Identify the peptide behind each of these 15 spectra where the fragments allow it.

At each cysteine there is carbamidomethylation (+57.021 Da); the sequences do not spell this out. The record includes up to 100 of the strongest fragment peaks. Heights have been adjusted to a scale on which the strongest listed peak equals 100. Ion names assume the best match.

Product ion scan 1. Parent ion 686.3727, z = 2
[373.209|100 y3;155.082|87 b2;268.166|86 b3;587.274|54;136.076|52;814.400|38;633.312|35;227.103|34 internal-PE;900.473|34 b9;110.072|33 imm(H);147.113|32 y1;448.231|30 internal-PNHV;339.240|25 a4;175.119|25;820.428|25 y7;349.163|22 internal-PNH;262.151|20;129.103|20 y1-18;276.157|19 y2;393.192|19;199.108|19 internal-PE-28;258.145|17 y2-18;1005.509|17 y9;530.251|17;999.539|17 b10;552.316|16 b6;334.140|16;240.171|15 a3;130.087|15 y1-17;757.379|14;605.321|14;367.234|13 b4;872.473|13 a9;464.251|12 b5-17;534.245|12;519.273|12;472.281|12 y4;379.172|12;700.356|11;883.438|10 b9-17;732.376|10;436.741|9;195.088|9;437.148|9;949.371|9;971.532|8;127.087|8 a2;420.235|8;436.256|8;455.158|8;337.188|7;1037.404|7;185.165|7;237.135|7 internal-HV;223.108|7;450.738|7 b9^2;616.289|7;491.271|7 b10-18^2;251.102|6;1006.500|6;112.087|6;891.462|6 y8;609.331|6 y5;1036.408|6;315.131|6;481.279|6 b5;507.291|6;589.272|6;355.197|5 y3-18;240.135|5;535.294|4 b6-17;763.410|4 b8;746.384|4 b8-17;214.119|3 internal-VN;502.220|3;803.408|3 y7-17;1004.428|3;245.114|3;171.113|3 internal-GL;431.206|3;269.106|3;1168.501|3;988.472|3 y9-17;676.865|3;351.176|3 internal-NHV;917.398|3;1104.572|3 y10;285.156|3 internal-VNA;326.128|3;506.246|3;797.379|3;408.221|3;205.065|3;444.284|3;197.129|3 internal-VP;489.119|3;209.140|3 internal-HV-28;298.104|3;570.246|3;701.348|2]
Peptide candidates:
#1 PGLVNAPNHVPEK [99%]
Monoisotopic mass: 1370.7306 Da
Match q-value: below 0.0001
From protein: Cytochrome c oxidase subunit 7, mitochondrial (NCU04114, Q7S7U5)
Location: 2-14

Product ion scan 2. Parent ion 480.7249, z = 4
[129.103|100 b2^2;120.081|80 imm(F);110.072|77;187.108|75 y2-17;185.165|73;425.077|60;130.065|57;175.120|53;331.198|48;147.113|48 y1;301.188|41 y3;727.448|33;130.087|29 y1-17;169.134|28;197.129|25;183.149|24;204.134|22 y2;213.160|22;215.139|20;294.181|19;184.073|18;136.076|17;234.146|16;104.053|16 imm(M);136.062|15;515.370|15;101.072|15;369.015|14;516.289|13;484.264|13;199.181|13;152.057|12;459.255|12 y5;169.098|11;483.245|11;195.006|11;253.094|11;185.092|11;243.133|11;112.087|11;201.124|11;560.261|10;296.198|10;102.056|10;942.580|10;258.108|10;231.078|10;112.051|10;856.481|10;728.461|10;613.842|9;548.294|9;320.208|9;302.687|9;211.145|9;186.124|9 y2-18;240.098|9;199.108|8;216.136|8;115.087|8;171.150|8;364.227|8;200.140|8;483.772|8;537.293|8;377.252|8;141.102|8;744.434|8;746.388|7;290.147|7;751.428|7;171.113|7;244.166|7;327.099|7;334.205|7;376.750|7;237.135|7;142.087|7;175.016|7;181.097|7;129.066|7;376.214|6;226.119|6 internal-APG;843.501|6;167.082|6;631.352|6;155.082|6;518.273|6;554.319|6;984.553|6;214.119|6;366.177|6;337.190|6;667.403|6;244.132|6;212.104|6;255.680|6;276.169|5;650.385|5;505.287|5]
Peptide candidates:
#1 KKSS[Phospho]PM[Oxidation]MPTFMVSAPGK [30%]
#2 KKSSPMM[Oxidation]PT[Phospho]FMVSAPGK [15%]
#3 KKSSPM[Oxidation]MPT[Phospho]FMVSAPGK [15%]
#4 KKSSPMMPT[Phospho]FM[Oxidation]VSAPGK [15%]
These differ only in where the modification sits.

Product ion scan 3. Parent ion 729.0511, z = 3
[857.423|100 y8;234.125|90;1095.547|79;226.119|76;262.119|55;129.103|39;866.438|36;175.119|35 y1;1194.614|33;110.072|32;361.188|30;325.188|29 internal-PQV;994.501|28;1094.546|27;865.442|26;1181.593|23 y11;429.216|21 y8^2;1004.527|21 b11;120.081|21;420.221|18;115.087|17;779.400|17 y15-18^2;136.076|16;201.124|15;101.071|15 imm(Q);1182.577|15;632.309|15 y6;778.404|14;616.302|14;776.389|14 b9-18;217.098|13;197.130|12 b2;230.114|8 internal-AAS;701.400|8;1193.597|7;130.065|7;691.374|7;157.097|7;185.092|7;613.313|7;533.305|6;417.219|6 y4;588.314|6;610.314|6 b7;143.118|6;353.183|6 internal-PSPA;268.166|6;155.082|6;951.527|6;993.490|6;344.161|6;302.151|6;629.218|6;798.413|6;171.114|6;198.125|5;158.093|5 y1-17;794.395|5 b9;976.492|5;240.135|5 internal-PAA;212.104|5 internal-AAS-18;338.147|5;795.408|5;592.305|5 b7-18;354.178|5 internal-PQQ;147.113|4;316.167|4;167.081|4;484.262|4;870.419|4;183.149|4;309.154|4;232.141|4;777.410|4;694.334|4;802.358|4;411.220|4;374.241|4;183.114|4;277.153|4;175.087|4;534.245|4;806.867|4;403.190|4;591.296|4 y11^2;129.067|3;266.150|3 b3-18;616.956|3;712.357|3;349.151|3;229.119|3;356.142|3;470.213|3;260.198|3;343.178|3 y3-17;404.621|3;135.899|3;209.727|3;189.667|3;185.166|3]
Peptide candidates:
#1 VPSPAASPSPIPQVPQQSGGQR [90%]
Monoisotopic mass: 2184.1287 Da
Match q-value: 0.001
From protein: MIF4G domain-containing protein (NCU07868, U9WGE0)
Location: 149-170

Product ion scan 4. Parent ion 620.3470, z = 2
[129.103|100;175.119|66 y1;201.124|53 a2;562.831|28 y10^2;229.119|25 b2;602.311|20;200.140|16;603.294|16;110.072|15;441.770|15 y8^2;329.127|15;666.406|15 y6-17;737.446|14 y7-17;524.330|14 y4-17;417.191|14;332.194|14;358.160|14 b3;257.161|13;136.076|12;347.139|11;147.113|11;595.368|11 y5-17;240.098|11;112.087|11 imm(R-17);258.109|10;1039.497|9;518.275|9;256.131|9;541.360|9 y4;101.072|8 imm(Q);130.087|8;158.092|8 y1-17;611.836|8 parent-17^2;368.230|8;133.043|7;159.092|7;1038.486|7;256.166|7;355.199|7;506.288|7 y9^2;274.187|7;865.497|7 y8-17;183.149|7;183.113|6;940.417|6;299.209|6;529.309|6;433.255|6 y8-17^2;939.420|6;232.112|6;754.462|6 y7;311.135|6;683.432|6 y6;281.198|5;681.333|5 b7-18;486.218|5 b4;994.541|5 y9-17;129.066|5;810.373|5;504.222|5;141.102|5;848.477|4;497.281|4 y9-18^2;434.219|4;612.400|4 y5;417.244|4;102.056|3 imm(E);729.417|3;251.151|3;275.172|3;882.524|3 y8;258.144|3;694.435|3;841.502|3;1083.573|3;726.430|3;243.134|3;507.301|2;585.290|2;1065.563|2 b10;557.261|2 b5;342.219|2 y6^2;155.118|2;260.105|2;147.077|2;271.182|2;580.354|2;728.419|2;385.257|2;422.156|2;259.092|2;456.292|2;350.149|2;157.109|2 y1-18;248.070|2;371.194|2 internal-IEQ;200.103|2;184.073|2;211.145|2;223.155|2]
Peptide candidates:
#1 DIEQAAAPLRR [99%]
Monoisotopic mass: 1238.6731 Da
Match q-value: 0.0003
From protein: Small ribosomal subunit protein mS35 (rsm24, Q1K5Z0)
Location: 108-118

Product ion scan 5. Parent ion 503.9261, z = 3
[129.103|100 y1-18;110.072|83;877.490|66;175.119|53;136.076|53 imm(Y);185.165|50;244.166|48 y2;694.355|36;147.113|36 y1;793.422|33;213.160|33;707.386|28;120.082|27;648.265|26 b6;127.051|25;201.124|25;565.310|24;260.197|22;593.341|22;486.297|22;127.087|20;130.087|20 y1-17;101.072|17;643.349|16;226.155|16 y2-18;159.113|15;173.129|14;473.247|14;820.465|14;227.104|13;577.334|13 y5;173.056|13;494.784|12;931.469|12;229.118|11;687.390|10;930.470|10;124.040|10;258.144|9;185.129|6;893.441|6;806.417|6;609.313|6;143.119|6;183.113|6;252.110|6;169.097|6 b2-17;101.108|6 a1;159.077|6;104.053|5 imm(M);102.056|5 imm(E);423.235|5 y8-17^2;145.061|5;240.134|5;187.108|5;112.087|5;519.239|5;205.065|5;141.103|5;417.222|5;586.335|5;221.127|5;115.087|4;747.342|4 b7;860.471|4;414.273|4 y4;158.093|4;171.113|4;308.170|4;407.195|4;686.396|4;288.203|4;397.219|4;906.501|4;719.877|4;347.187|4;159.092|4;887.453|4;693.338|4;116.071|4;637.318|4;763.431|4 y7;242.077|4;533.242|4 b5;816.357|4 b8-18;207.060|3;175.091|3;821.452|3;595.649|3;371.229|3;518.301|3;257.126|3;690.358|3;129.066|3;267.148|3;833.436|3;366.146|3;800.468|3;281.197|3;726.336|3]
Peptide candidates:
#1 KGMSEDVSVYGLPK [99%]
Monoisotopic mass: 1508.7545 Da
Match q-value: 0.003
From protein: N-acetyltransferase domain-containing protein (NCU04996, Q7RW52)
Location: 258-271

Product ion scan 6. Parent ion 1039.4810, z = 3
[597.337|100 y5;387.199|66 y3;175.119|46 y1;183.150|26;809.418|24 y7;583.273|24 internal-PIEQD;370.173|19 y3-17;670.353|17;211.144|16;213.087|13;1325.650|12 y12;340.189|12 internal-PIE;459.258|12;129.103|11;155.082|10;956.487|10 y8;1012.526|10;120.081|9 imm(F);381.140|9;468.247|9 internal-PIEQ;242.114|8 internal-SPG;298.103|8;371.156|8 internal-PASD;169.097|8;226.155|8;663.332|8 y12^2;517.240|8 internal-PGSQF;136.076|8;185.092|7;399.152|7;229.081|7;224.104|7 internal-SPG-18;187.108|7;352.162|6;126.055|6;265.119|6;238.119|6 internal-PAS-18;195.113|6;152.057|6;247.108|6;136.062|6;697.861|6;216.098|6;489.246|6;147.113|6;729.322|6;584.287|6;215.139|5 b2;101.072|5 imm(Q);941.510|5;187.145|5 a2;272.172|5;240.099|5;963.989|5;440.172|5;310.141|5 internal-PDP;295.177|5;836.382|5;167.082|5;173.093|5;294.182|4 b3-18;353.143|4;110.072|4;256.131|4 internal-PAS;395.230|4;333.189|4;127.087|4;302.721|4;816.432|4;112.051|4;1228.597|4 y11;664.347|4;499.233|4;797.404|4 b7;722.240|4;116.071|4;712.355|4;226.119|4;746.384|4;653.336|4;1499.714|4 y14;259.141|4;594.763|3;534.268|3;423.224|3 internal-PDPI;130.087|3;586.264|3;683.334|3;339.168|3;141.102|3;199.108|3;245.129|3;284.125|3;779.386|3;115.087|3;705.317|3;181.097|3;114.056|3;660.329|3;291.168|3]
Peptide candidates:
#1 LTPIEQDPSS[Phospho]PASDVSSPGSQFPDPIPDR [40%]
#2 LTPIEQDPS[Phospho]SPASDVSSPGSQFPDPIPDR [25%]
#3 LTPIEQDPSSPASDVSS[Phospho]PGSQFPDPIPDR [10%]
#4 LTPIEQDPSSPAS[Phospho]DVSSPGSQFPDPIPDR [10%]
These differ only in where the modification sits.
From protein: Zn(2)-C6 fungal-type domain-containing protein (NCU03728, Q1K7X8)
Location: 345-373

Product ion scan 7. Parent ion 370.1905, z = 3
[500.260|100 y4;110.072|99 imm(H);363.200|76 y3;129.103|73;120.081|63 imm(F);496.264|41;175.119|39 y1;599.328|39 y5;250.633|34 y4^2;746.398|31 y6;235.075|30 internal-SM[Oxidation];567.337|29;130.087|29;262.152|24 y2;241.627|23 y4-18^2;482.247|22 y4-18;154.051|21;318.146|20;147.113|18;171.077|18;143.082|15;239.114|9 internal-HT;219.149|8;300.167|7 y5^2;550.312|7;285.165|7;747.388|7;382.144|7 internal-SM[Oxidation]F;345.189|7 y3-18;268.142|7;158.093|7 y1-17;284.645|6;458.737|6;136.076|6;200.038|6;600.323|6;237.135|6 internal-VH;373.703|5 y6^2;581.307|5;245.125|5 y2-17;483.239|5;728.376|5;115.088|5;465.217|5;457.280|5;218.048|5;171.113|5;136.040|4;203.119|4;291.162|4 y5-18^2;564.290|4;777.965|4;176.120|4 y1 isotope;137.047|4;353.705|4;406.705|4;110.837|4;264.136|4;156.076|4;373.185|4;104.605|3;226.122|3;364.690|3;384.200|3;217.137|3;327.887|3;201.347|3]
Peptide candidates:
#1 KSM[Oxidation]FVHTSR [99%]
Monoisotopic mass: 1107.5495 Da
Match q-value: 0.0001
From protein: Large ribosomal subunit protein uL3 (rpl-3, P59671)
Location: 341-349

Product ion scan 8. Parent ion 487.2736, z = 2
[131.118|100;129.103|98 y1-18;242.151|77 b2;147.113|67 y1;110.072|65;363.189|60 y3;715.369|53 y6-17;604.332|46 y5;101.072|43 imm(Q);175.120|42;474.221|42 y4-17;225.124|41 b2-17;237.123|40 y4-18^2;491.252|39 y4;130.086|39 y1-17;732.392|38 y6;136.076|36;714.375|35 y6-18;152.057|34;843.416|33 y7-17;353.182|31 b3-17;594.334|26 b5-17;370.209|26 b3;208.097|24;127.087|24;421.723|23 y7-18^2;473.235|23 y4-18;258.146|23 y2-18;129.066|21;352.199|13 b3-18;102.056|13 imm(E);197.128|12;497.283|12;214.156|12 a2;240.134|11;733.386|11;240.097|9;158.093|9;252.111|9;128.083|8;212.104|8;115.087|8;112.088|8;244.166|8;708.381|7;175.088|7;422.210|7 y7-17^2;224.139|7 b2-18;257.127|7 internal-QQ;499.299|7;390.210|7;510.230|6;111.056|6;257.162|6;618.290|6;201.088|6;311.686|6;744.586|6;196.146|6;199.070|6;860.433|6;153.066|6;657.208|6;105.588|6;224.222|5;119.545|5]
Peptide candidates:
#1 LQQLQSEK [90%]
Monoisotopic mass: 972.5240 Da
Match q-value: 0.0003
From protein: Nuclear segregation protein (NCU05304, Q7S8Z6)
Location: 231-238

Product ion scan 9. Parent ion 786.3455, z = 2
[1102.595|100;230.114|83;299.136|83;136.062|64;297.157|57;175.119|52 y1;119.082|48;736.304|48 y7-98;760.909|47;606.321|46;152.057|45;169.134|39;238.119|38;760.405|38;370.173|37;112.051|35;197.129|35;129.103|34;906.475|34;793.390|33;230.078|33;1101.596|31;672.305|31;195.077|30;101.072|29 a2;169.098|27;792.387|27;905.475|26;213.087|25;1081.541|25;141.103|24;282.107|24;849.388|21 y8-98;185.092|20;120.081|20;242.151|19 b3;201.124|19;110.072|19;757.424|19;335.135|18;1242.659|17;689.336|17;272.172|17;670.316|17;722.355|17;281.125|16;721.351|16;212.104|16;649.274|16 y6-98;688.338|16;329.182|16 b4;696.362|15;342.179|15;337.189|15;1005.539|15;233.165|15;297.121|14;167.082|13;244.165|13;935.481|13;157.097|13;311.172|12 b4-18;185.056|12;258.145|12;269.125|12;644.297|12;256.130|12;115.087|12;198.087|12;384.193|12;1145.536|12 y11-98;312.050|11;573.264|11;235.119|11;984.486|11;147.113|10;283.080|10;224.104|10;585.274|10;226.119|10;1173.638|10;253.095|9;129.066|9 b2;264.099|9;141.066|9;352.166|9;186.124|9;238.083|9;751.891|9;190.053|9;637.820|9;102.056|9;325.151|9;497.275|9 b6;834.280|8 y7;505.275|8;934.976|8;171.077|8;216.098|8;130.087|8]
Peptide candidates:
#1 AGLSPAQISGS[Phospho]M[Oxidation]SNR [45%]
#2 AGLSPAQISGSM[Oxidation]S[Phospho]NR [30%]
#3 AGLSPAQIS[Phospho]GSM[Oxidation]SNR [15%]
These differ only in where the modification sits.
From protein: GTPase Ras2p (NCU06111, Q7S5H7)
Location: 156-170

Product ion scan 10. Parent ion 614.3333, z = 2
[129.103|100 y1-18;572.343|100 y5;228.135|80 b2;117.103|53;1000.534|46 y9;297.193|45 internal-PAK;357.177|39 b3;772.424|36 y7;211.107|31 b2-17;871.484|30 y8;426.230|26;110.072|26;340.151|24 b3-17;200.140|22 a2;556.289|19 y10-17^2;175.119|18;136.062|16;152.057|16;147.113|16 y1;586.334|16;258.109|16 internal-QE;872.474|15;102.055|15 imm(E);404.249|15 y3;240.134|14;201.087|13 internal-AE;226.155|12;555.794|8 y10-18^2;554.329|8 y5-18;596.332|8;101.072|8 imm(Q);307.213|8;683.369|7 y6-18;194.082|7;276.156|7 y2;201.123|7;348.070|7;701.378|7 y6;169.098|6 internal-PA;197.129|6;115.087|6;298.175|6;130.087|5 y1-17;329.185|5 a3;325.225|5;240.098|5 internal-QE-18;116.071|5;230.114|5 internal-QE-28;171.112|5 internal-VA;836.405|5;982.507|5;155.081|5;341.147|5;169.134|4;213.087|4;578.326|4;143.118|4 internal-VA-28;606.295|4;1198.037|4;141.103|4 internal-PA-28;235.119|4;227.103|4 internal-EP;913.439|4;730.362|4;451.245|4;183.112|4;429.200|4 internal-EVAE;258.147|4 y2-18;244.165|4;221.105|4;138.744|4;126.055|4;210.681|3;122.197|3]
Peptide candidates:
#1 VQEVAEPAKEK [99%]
Monoisotopic mass: 1226.6507 Da
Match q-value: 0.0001
From protein: dolichyl-phosphate-mannose--protein mannosyltransferase (NCU01912, V5IRE4)

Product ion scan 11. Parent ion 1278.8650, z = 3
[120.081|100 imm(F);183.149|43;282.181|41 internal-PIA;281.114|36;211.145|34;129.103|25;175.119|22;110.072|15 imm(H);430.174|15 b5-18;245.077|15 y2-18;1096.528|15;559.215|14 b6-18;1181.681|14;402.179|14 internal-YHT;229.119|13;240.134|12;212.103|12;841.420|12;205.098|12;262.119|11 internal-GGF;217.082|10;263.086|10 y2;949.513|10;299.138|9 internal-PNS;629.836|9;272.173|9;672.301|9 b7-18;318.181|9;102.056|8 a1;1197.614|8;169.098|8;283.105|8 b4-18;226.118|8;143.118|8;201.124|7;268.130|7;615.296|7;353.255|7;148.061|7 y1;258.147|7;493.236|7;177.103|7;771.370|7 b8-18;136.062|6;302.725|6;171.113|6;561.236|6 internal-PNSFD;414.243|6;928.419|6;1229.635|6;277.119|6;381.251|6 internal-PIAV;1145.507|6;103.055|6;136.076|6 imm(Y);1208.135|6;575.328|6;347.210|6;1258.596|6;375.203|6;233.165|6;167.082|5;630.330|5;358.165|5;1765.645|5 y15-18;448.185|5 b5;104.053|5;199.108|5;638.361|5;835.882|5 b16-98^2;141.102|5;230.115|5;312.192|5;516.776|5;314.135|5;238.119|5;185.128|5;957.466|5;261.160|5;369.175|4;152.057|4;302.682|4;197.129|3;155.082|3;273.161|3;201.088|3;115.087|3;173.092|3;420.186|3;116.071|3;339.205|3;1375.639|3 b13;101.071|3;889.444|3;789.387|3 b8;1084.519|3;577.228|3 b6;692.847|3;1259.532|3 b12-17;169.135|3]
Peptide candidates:
#1 EGGGFELVDKDEVDT[Phospho]PIAVPNSFDYHTDAEDEDE [45%]
#2 EGGGFELVDKDEVDTPIAVPNS[Phospho]FDYHTDAEDEDE [5%]
These differ only in where the modification sits.

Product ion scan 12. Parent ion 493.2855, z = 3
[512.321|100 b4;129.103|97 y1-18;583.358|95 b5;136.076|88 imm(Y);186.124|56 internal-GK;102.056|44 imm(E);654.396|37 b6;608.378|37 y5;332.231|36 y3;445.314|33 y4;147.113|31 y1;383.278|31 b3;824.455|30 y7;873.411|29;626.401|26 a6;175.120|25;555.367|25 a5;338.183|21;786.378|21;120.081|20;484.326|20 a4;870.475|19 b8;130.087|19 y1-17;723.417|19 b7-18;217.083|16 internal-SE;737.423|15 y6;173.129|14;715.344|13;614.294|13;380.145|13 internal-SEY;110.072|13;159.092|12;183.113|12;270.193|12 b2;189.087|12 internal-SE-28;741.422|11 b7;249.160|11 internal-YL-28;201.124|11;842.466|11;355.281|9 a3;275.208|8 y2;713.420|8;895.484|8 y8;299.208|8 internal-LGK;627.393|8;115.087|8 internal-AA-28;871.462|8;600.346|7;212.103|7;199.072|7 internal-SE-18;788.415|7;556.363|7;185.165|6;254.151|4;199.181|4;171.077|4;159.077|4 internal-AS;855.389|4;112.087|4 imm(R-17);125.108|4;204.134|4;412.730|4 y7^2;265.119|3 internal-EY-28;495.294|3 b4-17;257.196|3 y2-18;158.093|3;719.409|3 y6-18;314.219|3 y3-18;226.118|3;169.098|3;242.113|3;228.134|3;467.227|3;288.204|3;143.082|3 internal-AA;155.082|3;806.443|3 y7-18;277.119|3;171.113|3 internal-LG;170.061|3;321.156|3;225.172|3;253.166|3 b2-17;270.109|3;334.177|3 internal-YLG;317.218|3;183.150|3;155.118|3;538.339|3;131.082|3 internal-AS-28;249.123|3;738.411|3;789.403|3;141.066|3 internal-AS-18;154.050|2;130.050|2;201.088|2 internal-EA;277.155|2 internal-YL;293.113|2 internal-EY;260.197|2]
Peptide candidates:
#1 RLIEAASEYLGKK [99%]
Monoisotopic mass: 1476.8300 Da
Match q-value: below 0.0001
From protein: Chaperone dnaK (NCU00692, Q7SHW2)
Location: 135-147

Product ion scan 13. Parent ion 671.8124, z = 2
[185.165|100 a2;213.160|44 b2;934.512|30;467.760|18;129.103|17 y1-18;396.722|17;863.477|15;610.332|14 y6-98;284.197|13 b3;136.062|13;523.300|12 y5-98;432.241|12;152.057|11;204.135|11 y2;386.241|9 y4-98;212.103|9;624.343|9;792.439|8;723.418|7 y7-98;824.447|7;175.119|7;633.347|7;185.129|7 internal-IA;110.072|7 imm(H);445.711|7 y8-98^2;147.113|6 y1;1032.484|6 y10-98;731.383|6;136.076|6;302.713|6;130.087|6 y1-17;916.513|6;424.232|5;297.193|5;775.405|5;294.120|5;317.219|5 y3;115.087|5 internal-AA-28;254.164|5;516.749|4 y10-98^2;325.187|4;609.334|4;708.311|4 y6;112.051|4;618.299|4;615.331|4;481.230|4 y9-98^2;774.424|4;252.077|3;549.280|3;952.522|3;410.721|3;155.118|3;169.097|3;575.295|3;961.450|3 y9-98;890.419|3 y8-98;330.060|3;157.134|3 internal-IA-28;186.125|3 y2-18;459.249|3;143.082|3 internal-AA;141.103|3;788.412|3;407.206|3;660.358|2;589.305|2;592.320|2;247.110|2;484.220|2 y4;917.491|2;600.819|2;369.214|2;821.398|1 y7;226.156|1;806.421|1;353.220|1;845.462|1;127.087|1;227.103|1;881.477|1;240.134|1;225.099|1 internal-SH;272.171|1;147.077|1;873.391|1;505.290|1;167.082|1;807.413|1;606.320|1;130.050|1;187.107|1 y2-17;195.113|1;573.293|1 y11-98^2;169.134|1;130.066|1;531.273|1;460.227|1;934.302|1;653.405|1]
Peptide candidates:
#1 VIAAS[Phospho]ISHS[Phospho]LGK [98%]
Monoisotopic mass: 1341.6095 Da
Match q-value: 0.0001
From protein: Uncharacterized protein (NCU00068, U9W307)
Location: 809-820

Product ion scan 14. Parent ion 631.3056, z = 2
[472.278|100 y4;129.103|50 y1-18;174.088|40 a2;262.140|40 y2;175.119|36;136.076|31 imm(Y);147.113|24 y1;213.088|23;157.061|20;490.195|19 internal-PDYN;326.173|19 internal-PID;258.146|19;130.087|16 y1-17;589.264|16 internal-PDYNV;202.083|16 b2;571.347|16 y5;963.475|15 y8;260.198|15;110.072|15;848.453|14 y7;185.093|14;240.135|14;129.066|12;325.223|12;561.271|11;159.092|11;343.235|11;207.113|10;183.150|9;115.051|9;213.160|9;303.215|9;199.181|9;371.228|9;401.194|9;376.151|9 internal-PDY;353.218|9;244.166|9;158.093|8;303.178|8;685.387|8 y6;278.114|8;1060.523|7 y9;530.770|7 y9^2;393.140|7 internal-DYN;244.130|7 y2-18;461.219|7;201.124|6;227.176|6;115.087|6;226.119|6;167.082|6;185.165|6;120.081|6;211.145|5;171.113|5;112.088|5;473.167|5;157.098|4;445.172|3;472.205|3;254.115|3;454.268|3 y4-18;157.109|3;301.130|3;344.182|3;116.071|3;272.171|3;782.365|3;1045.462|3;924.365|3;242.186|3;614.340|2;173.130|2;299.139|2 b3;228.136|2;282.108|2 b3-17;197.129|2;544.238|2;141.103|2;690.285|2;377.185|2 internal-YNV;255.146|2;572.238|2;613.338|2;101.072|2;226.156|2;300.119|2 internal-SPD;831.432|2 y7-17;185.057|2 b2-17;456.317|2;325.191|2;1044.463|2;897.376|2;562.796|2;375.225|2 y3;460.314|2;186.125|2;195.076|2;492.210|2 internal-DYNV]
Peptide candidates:
#1 NSPDYNVPIDK [99%]
Monoisotopic mass: 1260.5986 Da
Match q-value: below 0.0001
From protein: NADH-ubiquinone oxidoreductase 21 kDa subunit, mitochondrial (nuo-21, P25711)
Location: 68-78

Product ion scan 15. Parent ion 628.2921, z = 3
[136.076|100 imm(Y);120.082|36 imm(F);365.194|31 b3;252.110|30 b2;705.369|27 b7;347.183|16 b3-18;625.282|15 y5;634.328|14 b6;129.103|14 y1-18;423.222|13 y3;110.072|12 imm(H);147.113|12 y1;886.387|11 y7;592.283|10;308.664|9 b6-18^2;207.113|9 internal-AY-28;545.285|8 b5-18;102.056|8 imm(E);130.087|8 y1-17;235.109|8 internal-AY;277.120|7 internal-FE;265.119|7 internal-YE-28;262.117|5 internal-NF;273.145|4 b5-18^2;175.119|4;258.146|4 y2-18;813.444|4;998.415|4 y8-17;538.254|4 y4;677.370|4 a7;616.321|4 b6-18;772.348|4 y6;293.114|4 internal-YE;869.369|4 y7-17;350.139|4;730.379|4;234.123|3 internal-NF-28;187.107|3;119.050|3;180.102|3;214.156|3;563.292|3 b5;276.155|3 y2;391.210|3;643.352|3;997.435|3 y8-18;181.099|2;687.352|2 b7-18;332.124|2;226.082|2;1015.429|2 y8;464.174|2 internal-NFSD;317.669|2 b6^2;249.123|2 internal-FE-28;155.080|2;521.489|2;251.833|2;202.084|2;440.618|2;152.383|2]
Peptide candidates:
#1 HNIPTAAYENFSDFEK [99%]
Monoisotopic mass: 1881.8533 Da
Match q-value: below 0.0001
From protein: Phosphoribosylformylglycinamidine cyclo-ligase (NCU00177, Q7RXB0)
Location: 119-134

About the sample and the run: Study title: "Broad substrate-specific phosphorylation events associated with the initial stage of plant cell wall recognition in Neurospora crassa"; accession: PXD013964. The sample analysed here came from Neurospora crassa. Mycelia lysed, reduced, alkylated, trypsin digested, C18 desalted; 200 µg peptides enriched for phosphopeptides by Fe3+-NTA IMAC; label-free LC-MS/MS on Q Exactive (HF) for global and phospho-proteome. Digest: trypsin.